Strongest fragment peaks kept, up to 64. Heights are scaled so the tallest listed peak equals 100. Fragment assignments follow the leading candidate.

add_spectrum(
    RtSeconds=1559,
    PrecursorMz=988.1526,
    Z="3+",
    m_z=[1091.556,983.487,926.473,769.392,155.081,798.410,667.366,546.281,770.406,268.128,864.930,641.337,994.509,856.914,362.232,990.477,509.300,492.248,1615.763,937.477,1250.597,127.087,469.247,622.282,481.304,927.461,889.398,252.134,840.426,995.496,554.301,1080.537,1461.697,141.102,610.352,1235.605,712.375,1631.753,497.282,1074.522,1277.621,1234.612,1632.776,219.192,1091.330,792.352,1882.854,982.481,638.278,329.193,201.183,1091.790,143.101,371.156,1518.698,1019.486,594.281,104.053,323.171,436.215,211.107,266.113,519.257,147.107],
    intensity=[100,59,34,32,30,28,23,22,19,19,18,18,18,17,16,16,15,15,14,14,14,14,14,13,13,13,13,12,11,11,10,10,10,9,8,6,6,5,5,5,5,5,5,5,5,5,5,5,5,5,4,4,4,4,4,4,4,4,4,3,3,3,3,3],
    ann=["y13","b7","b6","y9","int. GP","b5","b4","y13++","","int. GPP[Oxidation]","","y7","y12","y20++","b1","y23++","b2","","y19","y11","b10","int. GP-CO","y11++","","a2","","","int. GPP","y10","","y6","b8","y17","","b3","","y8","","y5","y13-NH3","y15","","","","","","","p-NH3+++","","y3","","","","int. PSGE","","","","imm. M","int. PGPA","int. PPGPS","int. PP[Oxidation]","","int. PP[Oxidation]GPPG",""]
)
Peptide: [iTRAQ8plex]-GFTGMQGPP[Oxidation]GPPGPSGEPGPAGASGPAGPR (weak) or [iTRAQ8plex]-GFTGMQGPPGPP[Oxidation]GPSGEPGPAGASGPAGPR (weak)
Positional isomers that this scan does not fully resolve.
Protein: Collagen type I alpha 1 (COLlA1, E2GK07) | Protein's organism: Ctenopharyngodon idella | Observed mass: 2961.436 Da

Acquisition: The digestion used trypsin. The spectra were recorded on Q Exactive.